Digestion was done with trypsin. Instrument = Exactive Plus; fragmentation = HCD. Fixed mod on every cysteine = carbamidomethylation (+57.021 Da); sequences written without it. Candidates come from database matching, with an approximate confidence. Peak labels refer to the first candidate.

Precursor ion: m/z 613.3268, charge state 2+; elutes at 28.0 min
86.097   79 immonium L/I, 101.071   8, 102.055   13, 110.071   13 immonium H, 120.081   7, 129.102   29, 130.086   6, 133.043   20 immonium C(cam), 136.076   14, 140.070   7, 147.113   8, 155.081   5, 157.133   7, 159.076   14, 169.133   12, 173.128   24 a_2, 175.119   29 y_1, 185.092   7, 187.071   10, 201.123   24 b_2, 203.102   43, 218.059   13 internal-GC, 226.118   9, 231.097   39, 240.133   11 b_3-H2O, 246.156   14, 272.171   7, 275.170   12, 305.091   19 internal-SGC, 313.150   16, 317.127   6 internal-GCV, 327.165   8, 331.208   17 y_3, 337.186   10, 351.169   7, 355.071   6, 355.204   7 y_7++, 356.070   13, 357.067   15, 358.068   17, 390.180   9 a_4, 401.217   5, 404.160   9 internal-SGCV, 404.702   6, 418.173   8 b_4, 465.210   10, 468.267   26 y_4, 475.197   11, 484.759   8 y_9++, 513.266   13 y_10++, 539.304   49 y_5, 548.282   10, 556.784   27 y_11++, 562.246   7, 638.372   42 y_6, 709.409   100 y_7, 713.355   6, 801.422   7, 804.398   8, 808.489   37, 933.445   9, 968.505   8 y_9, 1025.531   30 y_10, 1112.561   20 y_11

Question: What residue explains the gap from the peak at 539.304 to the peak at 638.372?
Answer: The gap amounts to 99.068; the matching residue is valine (V) at residue mass 99.068.

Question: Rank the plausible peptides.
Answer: ISGCVAVAHGVR, probability 0.99

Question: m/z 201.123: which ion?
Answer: The ion at m/z 201.123 is b_2, corresponding to the first 2 residues (IS), charge 1+.

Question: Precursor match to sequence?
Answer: The calculated value is m/z 613.3271, and the resulting error is -0.6 ppm.

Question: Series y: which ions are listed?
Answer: y1, y3, y4, y5, y6, y7, y9, y10 and y11.

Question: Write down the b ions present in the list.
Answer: b2 and b4.